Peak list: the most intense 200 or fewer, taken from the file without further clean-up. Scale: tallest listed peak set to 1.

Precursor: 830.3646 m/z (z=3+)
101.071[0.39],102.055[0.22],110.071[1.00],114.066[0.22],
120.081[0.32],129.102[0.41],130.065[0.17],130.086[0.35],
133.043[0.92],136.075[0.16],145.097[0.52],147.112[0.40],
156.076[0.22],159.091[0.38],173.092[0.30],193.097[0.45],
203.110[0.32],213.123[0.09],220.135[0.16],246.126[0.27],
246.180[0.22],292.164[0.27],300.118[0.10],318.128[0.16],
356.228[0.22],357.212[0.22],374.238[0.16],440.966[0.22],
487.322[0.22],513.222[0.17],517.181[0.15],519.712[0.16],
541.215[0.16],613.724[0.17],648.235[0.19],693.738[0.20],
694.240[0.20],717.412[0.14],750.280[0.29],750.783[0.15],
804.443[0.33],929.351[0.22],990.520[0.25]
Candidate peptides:
* TAC(cam)AHWSDHC(cam)C(cam)LWSTEIQVK, 99%
Theoretical neutral mass: 2488.0722 Da
Intensity explained: 72%
Backbone bonds with an ion: 12 of 19
Protein: Uromodulin (Umod, P27590)
Location: 249-268
Order not shown by the fragments: T1-A2, C3-H5, W6-D8, H9-C10, T15-E16
Assigned peaks:
101.071: imm. Q
102.055: imm. E
110.071: imm. H
129.102: y1-H2O
130.086: y1-NH3
133.043: imm. C(cam)
145.097: a2
147.112: y1
159.091: imm. W
173.092: b2
246.180: y2
300.118: internal STE-H2O
318.128: internal STE
356.228: y3-H2O
357.212: y3-NH3
374.238: y3
487.322: y4
513.222: a5
541.215: b5
613.724: b10^2
693.738: b11^2
694.240: b11^2 isotope
717.412: y6
750.280: b12^2
750.783: b12^2 isotope
804.443: y7
929.351: b8
990.520: y8

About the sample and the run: Species sampled: Rattus norvegicus. Experimental condition: method: nanoLC-MS/MS, data-dependent acquisition, label-free. The peptides come from proteins digested with trypsin.